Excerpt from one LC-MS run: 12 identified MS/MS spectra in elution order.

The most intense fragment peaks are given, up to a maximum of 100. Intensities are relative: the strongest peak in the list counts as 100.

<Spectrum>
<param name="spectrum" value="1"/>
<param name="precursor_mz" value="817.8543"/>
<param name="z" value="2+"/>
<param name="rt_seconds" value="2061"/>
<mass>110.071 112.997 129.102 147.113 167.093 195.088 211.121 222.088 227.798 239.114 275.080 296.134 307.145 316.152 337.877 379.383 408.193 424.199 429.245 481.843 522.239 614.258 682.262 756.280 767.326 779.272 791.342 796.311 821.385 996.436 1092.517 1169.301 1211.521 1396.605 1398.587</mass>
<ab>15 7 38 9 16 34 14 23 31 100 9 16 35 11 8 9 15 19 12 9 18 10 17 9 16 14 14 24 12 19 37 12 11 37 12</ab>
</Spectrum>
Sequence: THGQSQSINC[+57.0215]NTC[+57.0215]K
Est. probability: 99%
Chemical formula: C62H103N23O25S2
Taxon: Mus musculus
Ions assigned: b2 at 239.114 | y1-18 at 129.102 | y12 at 1396.605 | y2 at 307.145 | internal HG at 195.088 | y6 at 796.311 | b4 at 424.199 | y8 at 996.436 | y4 at 522.239 | y5 at 682.262 | internal HG-28 at 167.093 | b3 at 296.134 | y13^2 at 767.326 | y3 at 408.193 | Imm-H at 110.071 | y6-17 at 779.272 | a2 at 211.121 | b8-18 at 821.385 | y10 at 1211.521 | b11^2 at 614.258 | internal NC[+57.0215] at 275.080 | y1 at 147.113

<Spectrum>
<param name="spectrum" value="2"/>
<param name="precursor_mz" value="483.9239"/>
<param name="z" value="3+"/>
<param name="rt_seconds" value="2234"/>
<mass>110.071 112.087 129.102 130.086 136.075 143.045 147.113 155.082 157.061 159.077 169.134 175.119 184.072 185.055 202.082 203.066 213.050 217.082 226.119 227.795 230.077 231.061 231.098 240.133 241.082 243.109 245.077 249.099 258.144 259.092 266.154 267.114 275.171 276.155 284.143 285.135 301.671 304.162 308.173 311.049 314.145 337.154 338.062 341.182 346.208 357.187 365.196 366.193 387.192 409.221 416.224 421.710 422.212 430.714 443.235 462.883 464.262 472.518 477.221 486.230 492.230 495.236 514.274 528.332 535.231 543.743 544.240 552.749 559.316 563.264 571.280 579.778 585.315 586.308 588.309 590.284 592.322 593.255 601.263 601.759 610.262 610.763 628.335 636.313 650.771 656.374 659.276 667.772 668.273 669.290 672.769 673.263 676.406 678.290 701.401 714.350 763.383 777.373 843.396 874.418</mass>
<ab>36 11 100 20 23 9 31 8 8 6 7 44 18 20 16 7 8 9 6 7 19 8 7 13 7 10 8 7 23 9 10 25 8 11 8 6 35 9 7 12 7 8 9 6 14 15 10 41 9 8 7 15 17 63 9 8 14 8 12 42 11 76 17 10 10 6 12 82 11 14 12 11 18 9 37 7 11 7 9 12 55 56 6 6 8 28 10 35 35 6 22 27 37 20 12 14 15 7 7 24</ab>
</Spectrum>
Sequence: VAHGVQNGVNQAQK
Est. probability: 90%
Chemical formula: C60H100N22O20
Taxon: Mus musculus
Ions assigned: y1-18 at 129.102 | y5 at 588.309 | Imm-H at 110.071 | y1 at 147.113 | y2-17 at 258.144 | y1-17 at 130.086 | b8 at 763.383 | b5 at 464.262 | y3 at 346.208 | y5-17 at 571.280 | b6 at 592.322 | b4 at 365.196 | y2 at 275.171 | b3 at 308.173

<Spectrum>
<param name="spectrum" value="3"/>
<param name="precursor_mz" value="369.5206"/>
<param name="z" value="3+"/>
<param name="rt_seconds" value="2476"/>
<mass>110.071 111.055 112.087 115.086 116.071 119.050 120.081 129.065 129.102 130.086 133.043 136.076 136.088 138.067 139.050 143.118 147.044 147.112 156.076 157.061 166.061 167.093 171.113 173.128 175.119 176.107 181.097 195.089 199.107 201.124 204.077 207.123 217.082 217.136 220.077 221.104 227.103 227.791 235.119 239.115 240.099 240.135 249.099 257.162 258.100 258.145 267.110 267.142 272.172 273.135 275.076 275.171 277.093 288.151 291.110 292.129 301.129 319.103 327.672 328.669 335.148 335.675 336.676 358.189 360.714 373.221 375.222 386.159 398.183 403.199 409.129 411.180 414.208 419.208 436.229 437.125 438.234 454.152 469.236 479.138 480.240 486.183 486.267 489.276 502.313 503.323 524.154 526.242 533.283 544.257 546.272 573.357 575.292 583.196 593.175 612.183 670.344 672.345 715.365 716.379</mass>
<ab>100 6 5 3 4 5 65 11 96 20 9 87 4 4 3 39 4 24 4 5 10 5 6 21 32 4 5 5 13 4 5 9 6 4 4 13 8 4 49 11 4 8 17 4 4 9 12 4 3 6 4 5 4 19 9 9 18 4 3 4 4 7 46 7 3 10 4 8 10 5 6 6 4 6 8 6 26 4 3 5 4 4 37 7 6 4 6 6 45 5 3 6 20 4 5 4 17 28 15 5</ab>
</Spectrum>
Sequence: GIEHHPNFR
Est. probability: 95%
Chemical formula: C49H71N17O13
Taxon: Mus musculus
Ions assigned: Imm-H at 110.071 | Imm-F at 120.081 | y4 at 533.283 | a2 at 143.118 | y1 at 175.119 | y5 at 670.344 | y3 at 436.229 | y5^2 at 335.675 | b4-18 at 419.208 | b2 at 171.113 | Imm-R-17 at 112.087 | y4^2 at 267.142

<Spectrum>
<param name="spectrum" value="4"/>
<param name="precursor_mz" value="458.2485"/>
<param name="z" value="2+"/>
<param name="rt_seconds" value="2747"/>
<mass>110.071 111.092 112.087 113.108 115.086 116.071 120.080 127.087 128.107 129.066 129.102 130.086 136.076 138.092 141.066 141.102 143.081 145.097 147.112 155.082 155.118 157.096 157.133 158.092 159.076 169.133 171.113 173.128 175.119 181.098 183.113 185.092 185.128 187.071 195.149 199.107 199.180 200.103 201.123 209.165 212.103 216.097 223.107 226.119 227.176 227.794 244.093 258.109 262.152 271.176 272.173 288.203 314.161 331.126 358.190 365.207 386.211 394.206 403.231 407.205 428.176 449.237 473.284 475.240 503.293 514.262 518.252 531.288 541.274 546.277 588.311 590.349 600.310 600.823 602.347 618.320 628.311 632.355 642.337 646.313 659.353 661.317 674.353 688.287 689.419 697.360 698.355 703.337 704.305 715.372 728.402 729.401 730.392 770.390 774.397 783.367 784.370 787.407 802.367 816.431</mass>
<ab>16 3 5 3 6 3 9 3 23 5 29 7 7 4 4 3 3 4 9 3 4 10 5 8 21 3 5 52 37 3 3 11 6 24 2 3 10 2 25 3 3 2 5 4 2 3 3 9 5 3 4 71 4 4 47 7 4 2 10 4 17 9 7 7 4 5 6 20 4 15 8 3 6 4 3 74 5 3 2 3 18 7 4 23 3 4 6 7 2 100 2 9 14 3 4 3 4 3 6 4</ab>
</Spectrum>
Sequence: VTPSQDLR
Est. probability: 99%
Chemical formula: C38H66N12O14
Taxon: Mus musculus
Ions assigned: y6 at 715.372 | y5 at 618.320 | y2 at 288.203 | a2 at 173.128 | y6^2 at 358.190 | y1 at 175.119 | b2 at 201.123 | y4 at 531.288 | internal PSQD at 428.176 | internal PS at 185.092 | internal PS-28 at 157.096 | y3 at 403.231 | y1-17 at 158.092 | y5-18 at 600.310 | Imm-R-17 at 112.087 | y4-17 at 514.262 | internal TP-28 at 171.113 | internal SQD at 331.126 | y6-18 at 697.360 | y2-17 at 271.176 | internal TP at 199.107 | internal QD at 244.093 | internal TP-18 at 181.098 | b2-18 at 183.113 | internal SQ at 216.097

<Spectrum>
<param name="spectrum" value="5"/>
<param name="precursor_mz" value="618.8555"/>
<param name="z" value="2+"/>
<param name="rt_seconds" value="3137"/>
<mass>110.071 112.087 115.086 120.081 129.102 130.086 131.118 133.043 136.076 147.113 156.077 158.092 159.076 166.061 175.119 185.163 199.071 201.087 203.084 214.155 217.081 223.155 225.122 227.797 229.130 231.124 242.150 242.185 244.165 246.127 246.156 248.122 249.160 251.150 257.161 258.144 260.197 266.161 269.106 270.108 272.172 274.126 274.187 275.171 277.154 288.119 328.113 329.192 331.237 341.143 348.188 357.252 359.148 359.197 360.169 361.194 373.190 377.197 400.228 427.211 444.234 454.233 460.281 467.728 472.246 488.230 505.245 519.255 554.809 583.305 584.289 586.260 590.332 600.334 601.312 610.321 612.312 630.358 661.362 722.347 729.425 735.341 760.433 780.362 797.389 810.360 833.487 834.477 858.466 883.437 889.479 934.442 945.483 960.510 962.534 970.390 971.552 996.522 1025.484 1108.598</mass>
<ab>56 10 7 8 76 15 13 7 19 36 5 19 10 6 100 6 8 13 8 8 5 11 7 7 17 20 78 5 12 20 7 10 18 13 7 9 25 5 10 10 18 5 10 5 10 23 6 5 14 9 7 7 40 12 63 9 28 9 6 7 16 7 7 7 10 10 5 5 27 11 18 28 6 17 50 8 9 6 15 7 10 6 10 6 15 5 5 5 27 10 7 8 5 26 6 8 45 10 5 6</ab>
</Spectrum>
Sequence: KHLEVQVEVR
Est. probability: 99%
Chemical formula: C54H93N17O16
Taxon: Mus musculus
Ions assigned: y1 at 175.119 | Imm-H at 110.071 | y8 at 971.552 | y9^2 at 554.809 | y7 at 858.466 | y1-17 at 158.092 | y6 at 729.425 | Imm-R-17 at 112.087 | y2 at 274.187 | y2-17 at 257.161 | y5 at 630.358 | b5-17 at 590.332 | b2 at 266.161 | b7 at 834.477
Further peaks fit a co-eluting peptide: YLAEVATGEKR, charge 2, m/z 618.83; its peaks: b2 at 277.154 | y6 at 661.362 | y7 at 760.433 | y8 at 889.479 | y9 at 960.510

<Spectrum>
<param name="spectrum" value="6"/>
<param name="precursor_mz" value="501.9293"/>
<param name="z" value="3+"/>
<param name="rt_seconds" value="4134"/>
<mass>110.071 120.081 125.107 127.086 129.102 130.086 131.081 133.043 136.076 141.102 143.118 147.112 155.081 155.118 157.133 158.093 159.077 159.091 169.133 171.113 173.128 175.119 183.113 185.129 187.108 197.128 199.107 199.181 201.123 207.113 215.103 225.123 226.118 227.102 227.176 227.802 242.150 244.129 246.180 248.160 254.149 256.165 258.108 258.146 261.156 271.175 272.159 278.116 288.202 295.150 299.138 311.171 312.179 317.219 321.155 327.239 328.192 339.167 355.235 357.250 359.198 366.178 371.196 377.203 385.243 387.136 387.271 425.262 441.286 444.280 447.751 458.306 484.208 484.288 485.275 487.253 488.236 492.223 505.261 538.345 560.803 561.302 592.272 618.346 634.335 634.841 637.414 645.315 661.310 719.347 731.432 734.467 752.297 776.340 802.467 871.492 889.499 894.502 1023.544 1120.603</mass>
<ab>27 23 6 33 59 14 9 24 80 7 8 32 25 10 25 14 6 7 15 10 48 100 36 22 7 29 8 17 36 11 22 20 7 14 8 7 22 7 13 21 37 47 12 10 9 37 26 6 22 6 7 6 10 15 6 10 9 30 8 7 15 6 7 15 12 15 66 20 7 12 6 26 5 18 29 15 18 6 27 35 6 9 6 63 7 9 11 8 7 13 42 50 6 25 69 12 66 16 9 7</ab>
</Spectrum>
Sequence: GPAGTPEC[+57.0215]PVLIHR
Est. probability: 99%
Chemical formula: C65H106N20O19S
Taxon: Mus musculus
Ions assigned: y1 at 175.119 | y6 at 734.467 | y4 at 538.345 | a2 at 127.086 | Imm-H at 110.071 | b2 at 155.081 | Imm-C(cam) at 133.043 | y3 at 425.262 | y7 at 894.502 | internal PEC[+57.0215] at 387.136 | y1-17 at 158.093 | y5 at 637.414 | y2 at 312.179 | y8 at 1023.544 | b3 at 226.118 | y9 at 1120.603 | b7-18 at 592.272 | b5-18 at 366.178 | y2-17 at 295.150 | y7^2 at 447.751 | b8-18 at 752.297 | y9^2 at 560.803
Further peaks fit a co-eluting peptide: LSALLQETK, charge 2, m/z 501.80; its peaks: y1 at 147.112 | b2 at 201.123 | y2 at 248.160 | b3 at 272.159 | y3 at 377.203 | b4 at 385.243 | y4 at 505.261 | y5 at 618.346 | y6 at 731.432 | y7 at 802.467 | y8 at 889.499

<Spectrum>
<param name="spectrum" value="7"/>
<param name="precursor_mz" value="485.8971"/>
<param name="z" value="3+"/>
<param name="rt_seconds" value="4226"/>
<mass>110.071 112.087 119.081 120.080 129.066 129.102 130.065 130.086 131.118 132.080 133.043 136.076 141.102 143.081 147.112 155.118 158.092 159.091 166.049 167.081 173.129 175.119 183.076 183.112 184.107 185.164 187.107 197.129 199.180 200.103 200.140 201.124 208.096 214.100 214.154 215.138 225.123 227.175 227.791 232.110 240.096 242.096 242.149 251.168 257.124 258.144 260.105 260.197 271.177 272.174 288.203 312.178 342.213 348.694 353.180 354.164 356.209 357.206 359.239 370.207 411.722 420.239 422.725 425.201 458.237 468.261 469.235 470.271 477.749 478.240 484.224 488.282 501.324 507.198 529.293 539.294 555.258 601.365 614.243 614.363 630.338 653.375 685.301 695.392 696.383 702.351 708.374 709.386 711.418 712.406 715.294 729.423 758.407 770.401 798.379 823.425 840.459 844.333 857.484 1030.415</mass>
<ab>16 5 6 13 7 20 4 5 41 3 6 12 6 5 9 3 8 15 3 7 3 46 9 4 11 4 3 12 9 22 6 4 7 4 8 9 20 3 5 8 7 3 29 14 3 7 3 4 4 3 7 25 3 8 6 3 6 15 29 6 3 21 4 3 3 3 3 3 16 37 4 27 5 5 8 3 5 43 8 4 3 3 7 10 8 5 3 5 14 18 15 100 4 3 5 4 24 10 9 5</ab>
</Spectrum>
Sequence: AQIIWEC[+57.0215]AGDHR
Est. probability: 99%
Chemical formula: C62H94N20O19S
Taxon: Mus musculus
Ions assigned: y1 at 175.119 | y2 at 312.178 | b2 at 200.103 | Imm-H at 110.071 | y6 at 715.294 | Imm-W at 159.091 | y7 at 844.333 | b2-17 at 183.076 | y1-17 at 158.092 | Imm-C(cam) at 133.043 | y8 at 1030.415 | y8-17^2 at 507.198 | Imm-R-17 at 112.087 | y5 at 555.258 | y4 at 484.224
Further peaks fit a co-eluting peptide: LQQLEALR, charge 2, m/z 485.79; its peaks: b2 at 242.149 | y2 at 288.203 | y3 at 359.239 | b3 at 370.207 | y4 at 488.282 | y5 at 601.365 | y6 at 729.423 | y7 at 857.484

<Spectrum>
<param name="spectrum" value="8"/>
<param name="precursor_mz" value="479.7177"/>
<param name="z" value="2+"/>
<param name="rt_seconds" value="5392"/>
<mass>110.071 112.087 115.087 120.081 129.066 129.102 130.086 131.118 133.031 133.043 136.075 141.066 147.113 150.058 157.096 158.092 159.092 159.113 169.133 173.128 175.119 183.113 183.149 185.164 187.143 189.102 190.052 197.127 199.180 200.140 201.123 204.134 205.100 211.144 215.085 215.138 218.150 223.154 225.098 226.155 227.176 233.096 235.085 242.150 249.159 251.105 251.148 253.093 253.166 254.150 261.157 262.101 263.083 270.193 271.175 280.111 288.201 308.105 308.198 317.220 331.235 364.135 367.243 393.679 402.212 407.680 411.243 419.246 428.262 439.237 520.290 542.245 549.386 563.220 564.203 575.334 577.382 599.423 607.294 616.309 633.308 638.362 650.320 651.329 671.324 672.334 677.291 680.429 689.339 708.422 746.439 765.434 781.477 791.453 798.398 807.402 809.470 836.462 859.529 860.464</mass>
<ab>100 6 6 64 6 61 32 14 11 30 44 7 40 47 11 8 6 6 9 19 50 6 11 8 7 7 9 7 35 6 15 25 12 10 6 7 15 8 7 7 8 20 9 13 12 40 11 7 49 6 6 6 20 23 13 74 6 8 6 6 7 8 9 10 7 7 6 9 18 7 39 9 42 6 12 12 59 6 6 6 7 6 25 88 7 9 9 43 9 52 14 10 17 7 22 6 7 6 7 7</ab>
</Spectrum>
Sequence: C[+57.0215]FMTMLR
Est. probability: 99%
Chemical formula: C40H67N11O10S3
Taxon: Mus musculus
Ions assigned: y5 at 651.329 | a2 at 280.111 | Imm-F at 120.081 | y1 at 175.119 | y4 at 520.290 | a1 at 133.043 | y2-18 at 270.193 | y6 at 798.398 | y2-17 at 271.175 | y3 at 419.246 | y1-17 at 158.092 | b2 at 308.105 | internal MTM at 364.135 | y3-17 at 402.212 | y2 at 288.201 | Imm-R-17 at 112.087

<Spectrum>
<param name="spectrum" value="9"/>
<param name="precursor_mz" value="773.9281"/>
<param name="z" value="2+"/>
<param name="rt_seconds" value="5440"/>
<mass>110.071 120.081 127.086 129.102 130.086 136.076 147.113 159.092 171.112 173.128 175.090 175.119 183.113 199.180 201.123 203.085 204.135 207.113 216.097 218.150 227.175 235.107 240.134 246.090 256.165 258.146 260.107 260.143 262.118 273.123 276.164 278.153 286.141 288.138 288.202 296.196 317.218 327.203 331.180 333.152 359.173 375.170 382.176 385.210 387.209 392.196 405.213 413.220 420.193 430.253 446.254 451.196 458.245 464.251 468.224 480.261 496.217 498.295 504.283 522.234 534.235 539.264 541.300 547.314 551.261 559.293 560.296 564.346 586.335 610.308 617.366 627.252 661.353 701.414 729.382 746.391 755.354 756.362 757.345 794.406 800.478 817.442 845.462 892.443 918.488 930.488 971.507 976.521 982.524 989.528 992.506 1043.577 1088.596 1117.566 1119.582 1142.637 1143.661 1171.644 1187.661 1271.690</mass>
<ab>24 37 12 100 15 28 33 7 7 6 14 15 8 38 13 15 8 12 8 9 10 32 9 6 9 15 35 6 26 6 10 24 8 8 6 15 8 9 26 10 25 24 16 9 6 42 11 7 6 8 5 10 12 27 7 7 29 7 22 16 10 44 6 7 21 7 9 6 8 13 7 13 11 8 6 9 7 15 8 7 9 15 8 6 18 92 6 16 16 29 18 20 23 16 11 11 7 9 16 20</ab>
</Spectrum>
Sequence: FKEVIPITDSELR
Est. probability: 99%
Chemical formula: C70H115N17O22
Taxon: Mus musculus
Ions assigned: y8 at 930.488 | Imm-F at 120.081 | b4 at 504.283 | y11 at 1271.690 | b9 at 1043.577 | y1 at 175.119 | y10 at 1142.637 | b3 at 405.213 | b5 at 617.366 | y2 at 288.202
Further peaks fit a co-eluting peptide: AMGVVVATGVNTEIGK, charge 2, m/z 773.41; its peaks: y1 at 147.113 | b2 at 203.085 | y2 at 204.135 | b3 at 260.107 | y3 at 317.218 | b4 at 359.173 | b5 at 458.245 | y6 at 661.353 | y8 at 817.442 | y9 at 918.488 | y10 at 989.528 | y11 at 1088.596 | y12 at 1187.661

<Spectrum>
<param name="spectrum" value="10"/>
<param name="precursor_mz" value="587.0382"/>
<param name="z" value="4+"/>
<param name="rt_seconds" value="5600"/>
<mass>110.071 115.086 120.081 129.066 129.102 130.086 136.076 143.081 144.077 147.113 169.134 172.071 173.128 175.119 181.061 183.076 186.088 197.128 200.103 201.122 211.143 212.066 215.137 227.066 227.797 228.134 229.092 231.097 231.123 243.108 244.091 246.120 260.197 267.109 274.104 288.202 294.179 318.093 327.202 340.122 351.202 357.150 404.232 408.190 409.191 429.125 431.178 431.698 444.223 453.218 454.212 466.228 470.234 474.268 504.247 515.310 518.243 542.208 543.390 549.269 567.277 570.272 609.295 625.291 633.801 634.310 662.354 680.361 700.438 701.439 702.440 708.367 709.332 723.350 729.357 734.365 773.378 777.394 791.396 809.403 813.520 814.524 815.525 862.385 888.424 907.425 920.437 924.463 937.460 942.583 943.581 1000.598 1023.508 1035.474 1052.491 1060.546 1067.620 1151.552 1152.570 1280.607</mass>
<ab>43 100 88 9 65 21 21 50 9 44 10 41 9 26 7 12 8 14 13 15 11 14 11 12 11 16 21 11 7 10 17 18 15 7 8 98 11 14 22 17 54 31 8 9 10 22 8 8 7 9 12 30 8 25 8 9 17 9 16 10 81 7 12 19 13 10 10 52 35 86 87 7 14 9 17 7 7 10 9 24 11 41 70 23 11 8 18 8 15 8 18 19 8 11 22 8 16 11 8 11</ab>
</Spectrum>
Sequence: AAQDSDLVKHEVDQELTDGFK
Est. probability: 99%
Chemical formula: C100H157N27O38
Taxon: Mus musculus
Ions assigned: a2 at 115.086 | Imm-F at 120.081 | y5 at 567.277 | y1-18 at 129.102 | y3 at 351.202 | y6 at 680.361 | b2 at 143.081 | y1 at 147.113 | Imm-H at 110.071 | y4 at 466.228 | y7 at 809.403 | y9 at 1052.491 | y1-17 at 130.086 | y8-17 at 920.437 | y8 at 937.460 | internal DSD at 318.093 | y12^2 at 709.332 | y11 at 1280.607 | y2 at 294.179 | y10 at 1151.552 | y5-18 at 549.269 | y6-18 at 662.354 | y7-18 at 791.396 | internal TDG at 274.104 | internal DSDL at 431.178 | y13^2 at 773.378

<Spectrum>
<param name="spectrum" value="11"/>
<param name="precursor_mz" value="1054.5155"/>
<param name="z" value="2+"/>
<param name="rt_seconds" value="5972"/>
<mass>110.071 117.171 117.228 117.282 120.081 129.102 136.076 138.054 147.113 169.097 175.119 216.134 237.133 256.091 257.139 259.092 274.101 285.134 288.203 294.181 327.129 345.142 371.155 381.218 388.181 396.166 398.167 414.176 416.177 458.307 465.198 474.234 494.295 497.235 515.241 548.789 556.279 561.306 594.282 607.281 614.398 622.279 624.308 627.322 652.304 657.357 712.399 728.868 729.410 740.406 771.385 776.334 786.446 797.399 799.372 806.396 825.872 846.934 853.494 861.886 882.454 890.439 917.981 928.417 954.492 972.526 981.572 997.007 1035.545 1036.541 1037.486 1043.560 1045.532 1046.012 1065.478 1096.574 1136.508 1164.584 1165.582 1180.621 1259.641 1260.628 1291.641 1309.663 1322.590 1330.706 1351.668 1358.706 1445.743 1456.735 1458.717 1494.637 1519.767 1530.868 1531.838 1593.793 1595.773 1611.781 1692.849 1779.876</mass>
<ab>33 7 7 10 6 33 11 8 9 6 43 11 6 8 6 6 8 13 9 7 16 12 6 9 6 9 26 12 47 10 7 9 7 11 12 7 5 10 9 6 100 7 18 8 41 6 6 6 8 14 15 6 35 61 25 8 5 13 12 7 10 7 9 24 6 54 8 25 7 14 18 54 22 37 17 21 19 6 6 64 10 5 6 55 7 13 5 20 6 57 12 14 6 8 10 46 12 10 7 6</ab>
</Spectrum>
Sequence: DGTAAVHFEHAWGDGVAVLR
Est. probability: 99%
Chemical formula: C94H138N28O28
Taxon: Mus musculus
Ions assigned: y6 at 614.398 | y11 at 1180.621 | y14^2 at 797.399 | y13 at 1456.735 | y12 at 1309.663 | y10 at 1043.560 | y9 at 972.526 | b5 at 416.177 | y14 at 1593.793 | y1 at 175.119 | b7 at 652.304 | parent-17^2 at 1046.012 | y8 at 786.446 | Imm-H at 110.071 | b5-18 at 398.167 | b8 at 799.372 | y19^2 at 997.007 | b9 at 928.417 | b11 at 1136.508 | a7 at 624.308 | a10 at 1037.486 | b10 at 1065.478 | b4-18 at 327.129 | b14 at 1494.637 | y15^2 at 846.934 | internal HF at 285.134 | b4 at 345.142 | internal HFE at 414.176 | b6 at 515.241 | b6-18 at 497.235 | y16^2 at 882.454 | y4 at 458.307 | internal HFE-18 at 396.166 | y2 at 288.203 | b3 at 274.101 | b3-18 at 256.091 | y15 at 1692.849 | b12 at 1322.590 | y13^2 at 728.868 | Imm-F at 120.081 | y7-17 at 712.399 | internal HF-28 at 257.139 | a5 at 388.181 | internal VH at 237.133 | b15^2 at 776.334 | b16^2 at 825.872

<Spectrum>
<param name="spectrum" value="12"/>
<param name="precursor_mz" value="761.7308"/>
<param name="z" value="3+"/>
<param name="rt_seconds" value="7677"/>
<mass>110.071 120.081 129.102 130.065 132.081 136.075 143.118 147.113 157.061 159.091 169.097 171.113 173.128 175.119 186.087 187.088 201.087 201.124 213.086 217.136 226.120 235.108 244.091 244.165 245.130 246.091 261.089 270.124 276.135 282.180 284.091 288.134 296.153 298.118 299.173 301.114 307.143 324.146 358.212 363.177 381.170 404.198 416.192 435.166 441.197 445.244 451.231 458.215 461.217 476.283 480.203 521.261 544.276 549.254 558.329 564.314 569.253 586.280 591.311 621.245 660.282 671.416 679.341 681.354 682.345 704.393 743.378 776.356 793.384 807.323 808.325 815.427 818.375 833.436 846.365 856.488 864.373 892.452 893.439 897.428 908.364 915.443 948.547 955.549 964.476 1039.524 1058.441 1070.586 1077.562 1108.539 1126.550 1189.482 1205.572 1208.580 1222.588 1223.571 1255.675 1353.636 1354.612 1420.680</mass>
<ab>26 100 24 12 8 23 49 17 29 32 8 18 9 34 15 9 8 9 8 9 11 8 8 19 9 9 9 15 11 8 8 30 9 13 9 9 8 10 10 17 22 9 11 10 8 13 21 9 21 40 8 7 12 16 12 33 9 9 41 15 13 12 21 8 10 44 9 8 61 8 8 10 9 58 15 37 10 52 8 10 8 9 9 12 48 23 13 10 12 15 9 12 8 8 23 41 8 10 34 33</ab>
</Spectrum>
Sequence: QTLDQLSEIGQDVGQLLSNPK
Est. probability: 90%
Chemical formula: C97H163N27O36
Taxon: Mus musculus
Ions assigned: y11-17^2 at 591.311 | y8 at 856.488 | y1-18 at 129.102 | y2 at 244.165 | y1 at 147.113 | y4 at 445.244 | y5 at 558.329 | y9 at 955.549 | y6 at 671.416 | y3 at 358.212 | y10 at 1070.586 | b6-17 at 682.345 | b8-18 at 897.428 | b5 at 586.280 | b5-17 at 569.253 | b8 at 915.443 | y12 at 1255.675 | b2-17 at 213.086 | b4-17 at 441.197 | b6-18 at 681.354

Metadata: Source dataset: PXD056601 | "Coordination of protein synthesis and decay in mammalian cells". Sample origin: Mus musculus. The proteins were cleaved with trypsin. Acquired on Orbitrap Exploris 480 with HCD.